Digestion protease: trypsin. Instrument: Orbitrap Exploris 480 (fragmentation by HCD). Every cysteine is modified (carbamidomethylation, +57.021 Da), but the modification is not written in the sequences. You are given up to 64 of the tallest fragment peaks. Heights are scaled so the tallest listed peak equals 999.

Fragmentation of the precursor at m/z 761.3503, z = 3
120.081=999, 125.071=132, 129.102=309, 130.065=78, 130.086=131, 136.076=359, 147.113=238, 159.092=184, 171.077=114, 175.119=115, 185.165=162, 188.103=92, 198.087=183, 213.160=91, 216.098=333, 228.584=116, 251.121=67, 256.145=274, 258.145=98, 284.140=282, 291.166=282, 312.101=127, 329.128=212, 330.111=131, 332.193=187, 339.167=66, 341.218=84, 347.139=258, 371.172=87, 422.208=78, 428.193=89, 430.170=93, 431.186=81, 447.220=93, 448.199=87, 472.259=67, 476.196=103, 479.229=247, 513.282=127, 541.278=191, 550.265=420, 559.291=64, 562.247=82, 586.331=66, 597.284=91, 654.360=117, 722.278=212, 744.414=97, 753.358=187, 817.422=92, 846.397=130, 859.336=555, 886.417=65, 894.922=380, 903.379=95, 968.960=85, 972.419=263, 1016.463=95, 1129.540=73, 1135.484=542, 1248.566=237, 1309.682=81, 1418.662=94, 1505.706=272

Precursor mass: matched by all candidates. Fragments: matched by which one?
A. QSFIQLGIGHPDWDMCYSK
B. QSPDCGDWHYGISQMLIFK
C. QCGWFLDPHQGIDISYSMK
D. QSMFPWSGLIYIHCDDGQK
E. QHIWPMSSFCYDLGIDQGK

Option D, QSMFPWSGLIYIHCDDGQK.

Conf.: near certain, 99%
Interpreted peaks:
  120.081 F immonium
  859.336 y7
  1135.484 y9
  894.922 y15++
  136.076 Y immonium
  216.098 b2
  129.102 y1-H2O
  284.140 internal PW
  256.145 internal PW-CO
  1505.706 y13
  972.419 y8
  347.139 b3
  147.113 y1
  1248.566 y10
  722.278 y6
  329.128 b3-H2O
  541.278 internal PWSGL
  753.358 y13++
  332.193 y3
  159.092 W immonium
  198.087 b2-H2O
  330.111 b3-NH3
  130.086 y1-NH3
  846.397 y14++
  654.360 internal PWSGLI
  476.196 b4-H2O
  258.145 y2-NH3
  1016.463 b9-H2O
  903.379 b8-H2O
  1418.662 y12
  447.220 y4
  430.170 y7++
  188.103 a2
  428.193 internal PWSG
  371.172 internal PWS
  562.247 y5
  1129.540 b10-H2O
  886.417 y15-NH3++